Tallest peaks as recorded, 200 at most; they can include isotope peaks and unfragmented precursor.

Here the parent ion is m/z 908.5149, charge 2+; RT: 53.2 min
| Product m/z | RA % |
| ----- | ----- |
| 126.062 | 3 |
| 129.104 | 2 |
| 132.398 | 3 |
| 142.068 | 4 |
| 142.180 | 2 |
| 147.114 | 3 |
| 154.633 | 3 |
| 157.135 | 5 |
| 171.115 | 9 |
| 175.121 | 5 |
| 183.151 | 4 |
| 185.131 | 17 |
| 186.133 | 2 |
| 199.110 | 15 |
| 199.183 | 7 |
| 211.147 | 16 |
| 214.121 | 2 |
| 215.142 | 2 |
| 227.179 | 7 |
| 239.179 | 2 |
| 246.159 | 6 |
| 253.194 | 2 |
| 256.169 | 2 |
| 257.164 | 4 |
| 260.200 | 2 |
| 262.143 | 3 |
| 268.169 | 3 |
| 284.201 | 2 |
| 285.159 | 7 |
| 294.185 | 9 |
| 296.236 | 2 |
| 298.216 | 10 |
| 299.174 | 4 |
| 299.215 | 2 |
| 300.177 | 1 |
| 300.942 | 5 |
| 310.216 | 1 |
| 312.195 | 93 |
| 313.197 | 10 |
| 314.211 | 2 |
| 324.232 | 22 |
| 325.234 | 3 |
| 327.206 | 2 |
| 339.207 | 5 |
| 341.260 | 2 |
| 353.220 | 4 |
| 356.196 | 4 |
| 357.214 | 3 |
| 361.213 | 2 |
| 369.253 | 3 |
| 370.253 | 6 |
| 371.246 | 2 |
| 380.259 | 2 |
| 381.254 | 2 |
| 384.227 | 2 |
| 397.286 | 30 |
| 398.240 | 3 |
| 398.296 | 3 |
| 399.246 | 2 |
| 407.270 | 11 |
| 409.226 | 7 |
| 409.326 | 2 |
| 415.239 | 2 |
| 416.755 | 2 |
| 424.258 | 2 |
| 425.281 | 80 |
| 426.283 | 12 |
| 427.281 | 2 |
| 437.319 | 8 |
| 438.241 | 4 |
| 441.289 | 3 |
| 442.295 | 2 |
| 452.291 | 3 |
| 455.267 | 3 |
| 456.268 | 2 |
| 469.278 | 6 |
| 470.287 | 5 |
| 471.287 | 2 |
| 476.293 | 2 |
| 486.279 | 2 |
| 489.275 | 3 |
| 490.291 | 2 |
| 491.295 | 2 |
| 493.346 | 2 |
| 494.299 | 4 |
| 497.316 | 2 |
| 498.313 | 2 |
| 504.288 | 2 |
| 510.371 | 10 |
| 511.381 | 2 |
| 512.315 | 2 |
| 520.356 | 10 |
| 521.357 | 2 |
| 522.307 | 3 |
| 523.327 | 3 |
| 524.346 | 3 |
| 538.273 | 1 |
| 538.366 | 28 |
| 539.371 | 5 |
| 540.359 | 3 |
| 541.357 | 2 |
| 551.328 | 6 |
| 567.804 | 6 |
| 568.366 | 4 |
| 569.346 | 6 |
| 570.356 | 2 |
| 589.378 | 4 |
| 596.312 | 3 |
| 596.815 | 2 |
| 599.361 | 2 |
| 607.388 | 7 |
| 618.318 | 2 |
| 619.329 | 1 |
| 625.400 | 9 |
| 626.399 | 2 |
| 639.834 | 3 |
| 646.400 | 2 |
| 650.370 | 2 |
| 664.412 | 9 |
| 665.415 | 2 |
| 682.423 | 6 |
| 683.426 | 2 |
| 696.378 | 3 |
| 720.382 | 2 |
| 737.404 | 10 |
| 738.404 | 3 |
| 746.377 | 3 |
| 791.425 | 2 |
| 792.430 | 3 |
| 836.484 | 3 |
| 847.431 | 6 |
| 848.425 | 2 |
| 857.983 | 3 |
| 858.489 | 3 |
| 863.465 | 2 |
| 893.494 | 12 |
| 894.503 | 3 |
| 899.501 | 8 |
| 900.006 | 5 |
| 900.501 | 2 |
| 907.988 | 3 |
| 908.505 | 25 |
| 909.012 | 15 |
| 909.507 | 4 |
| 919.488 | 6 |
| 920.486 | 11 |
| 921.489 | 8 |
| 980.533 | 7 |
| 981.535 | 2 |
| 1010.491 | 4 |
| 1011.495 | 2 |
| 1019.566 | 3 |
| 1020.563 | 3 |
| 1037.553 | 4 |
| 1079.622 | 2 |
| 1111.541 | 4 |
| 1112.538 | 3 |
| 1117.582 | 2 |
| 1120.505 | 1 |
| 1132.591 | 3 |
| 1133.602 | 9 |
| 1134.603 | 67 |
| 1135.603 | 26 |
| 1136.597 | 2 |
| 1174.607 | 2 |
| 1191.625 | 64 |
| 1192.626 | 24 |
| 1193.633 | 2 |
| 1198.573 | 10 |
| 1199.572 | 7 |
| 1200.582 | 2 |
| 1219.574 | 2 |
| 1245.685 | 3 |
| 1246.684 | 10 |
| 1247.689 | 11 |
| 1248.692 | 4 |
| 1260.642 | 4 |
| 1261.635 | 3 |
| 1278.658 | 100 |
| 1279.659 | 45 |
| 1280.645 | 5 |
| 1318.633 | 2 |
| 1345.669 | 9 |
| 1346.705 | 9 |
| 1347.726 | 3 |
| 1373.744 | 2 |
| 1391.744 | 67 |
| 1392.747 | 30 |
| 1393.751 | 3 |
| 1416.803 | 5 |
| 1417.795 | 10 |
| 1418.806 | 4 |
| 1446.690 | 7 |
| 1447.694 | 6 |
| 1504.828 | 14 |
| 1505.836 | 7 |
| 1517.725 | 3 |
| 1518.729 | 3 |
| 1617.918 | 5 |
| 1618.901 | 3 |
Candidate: TPLIISGPGSGVSQLYAR 0.99
Modifications: none
Formula: C81H134N22O25
Explained intensity: 66%
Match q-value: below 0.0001
Observed mass: 1815.015 Da
Identified fragments:
171.12  a2
175.12  y1
183.15  int(PL-CO)
199.11  b2
199.18  int(LI-CO)
211.15  int(PL)
227.18  int(LI)
246.16  y2
284.20  a3
294.19  b3-H2O
312.20  b3
313.20  b3 13C
314.21  int(IIS)
324.23  int(PLI)
325.23  int(PLI) 13C
397.29  a4
407.27  b4-H2O
409.23  y3
425.28  b4
426.28  b4 13C
437.32  int(PLII)
510.37  a5
520.36  b5-H2O
521.36  b5-H2O 13C
522.31  y4
538.37  b5
539.37  b5 13C
567.80  y11^2
596.31  y12^2
596.82  y12^2 13C
607.39  b6-H2O
625.40  b6
626.40  b6 13C
639.83  y13^2
650.37  y5
664.41  b7-H2O
665.42  b7-H2O 13C
682.42  b7
683.43  b7 13C
696.38  y14^2
720.38  y6-NH3
737.40  y6
738.40  y6 13C
857.98  y17^2
858.49  y17^2 13C
893.49  y8
894.50  y8 13C
899.50  precursor-H2O^2
900.01  precursor-H2O^2 13C
900.50  precursor-H2O^2 13C2
1037.55  y10
1079.62  b12
1117.58  y11-NH3
1134.60  y11
1135.60  y11 13C
1136.60  y11 13C2
1174.61  y12-NH3
1191.63  y12
1192.63  y12 13C
1193.63  y12 13C2
1260.64  y13-H2O
1261.64  y13-H2O 13C
1278.66  y13
1279.66  y13 13C
1373.74  y14-H2O
1391.74  y14
1392.75  y14 13C
1393.75  y14 13C2
1504.83  y15
1505.84  y15 13C
1617.92  y16
Further peaks fit a co-eluting peptide: IALATFSTYTQEQVDK [z=2] - y1 147.11, b2 185.13, y2 262.14, b3 298.22, y3 361.21, b4 369.25, y4 489.28, y5 618.32, y6 746.38, y7 847.43, y8 1010.49, y9 1111.54, y10 1198.57, y12 1446.69, y13 1517.73

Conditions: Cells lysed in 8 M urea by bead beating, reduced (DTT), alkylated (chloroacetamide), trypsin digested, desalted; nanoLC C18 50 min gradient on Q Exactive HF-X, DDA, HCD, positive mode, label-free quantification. Sample details: material: bacterial cells; medium: meat simulation medium; time: exponential growth phase. For digestion, trypsin was used. Instrument: Q Exactive HF-X (fragmentation by HCD).